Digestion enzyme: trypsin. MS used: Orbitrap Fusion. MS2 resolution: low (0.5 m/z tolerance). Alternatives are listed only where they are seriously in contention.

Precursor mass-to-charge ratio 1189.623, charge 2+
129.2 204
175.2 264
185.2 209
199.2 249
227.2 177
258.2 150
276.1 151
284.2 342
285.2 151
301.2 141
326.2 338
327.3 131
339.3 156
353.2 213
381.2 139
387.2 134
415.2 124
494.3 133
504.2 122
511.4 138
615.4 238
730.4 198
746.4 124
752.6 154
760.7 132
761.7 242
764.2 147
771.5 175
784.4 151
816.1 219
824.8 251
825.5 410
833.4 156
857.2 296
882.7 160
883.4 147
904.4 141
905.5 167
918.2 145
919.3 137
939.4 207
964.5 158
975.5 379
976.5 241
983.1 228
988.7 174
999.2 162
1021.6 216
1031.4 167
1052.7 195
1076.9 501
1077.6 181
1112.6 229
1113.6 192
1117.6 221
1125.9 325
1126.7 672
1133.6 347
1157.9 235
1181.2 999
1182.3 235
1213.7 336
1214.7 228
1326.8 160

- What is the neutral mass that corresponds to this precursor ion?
  2377.231 Da = 2 × (m/z − 1.00728).

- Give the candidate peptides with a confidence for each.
  LLGMSLDAGGHLTHGFRPNISGK, near certain

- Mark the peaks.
  y7: 771.5
y9: 975.5
y10: 1112.6
y11: 1213.7
y12: 1326.8
y21++: 1076.9
y22++: 1133.6
b2: 227.2
b3: 284.2
b4: 415.2
b7: 730.4
y1-H2O: 129.2
a2: 199.2
y4-NH3 or a4: 387.2
y6 or b6: 615.4
y17++ or b17++: 882.7
y9 iso1: 976.5
y10 iso1: 1113.6
y11 iso1: 1214.7

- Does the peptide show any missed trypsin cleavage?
  Missed sites: 0.